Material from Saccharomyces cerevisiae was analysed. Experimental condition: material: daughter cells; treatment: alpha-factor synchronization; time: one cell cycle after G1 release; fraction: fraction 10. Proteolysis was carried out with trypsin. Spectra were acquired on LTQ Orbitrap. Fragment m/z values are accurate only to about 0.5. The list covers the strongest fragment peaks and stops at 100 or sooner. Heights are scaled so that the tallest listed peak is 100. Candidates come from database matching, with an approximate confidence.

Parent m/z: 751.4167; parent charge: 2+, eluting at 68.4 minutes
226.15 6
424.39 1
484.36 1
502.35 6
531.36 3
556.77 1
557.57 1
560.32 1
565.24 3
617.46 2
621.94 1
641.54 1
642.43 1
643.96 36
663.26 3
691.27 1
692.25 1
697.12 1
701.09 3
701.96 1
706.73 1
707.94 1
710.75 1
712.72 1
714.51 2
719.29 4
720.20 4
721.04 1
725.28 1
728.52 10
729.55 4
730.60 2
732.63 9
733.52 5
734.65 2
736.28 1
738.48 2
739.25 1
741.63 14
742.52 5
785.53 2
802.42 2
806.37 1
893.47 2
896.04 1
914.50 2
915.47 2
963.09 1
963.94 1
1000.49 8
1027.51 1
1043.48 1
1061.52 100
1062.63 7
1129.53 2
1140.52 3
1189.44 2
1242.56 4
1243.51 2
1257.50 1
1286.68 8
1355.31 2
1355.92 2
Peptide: TNPKPAYIDELIK
Assignment confidence: 99%
Not ruled out: none
Modified residues: none
Monoisotopic mass: 1500.8188 Da
Error: +0.0 ppm
Backbone bonds with an ion: 7 of 12
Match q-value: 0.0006
From protein: Phosphopantothenate--cysteine ligase CAB2 (CAB2, P40506)
Organism: Saccharomyces cerevisiae
Measured neutral mass: 1500.819 Da
Residues the ladder does not order: P3-K4, P5-A6, Y7-D9, I12-K13
Ion assignments: [(502.35, "y4"), (531.36, "y9²⁺"), (565.24, "b10²⁺"), (643.96, "y11²⁺"), (701.09, "y12²⁺"), (893.47, "y7"), (1000.49, "b9"), (1061.52, "y9"), (1062.63, "y9 iso1"), (1129.53, "b10"), (1242.56, "b11"), (1243.51, "b11 iso1"), (1286.68, "y11")]